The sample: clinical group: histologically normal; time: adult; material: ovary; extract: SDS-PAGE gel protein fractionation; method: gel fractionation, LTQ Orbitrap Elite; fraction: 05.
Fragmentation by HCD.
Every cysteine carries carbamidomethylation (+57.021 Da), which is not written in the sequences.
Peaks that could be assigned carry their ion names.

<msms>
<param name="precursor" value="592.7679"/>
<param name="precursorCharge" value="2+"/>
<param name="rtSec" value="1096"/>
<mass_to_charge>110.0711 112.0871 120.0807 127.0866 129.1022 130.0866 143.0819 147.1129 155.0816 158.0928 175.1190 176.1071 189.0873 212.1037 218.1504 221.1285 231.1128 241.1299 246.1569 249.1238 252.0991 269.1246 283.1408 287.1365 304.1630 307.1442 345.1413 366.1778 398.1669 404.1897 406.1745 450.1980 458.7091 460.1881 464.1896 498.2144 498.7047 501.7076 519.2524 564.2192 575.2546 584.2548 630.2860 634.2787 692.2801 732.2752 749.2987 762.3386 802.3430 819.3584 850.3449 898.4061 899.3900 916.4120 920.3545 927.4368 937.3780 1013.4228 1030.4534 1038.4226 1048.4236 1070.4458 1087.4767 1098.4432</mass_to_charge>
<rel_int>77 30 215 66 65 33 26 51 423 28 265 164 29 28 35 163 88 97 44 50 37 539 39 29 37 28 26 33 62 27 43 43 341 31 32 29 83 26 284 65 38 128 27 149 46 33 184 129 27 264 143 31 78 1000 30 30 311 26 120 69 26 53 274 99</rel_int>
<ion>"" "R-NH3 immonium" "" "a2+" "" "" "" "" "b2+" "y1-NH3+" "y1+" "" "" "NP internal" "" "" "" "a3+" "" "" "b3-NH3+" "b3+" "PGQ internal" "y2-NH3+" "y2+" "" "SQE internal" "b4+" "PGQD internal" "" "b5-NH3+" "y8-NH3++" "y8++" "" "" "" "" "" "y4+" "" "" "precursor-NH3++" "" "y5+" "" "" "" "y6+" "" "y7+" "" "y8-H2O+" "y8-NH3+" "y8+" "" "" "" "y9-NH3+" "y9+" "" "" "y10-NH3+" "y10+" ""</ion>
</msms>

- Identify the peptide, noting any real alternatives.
  PGNPGQDSQER
Match probability: 0.99
Could also be: -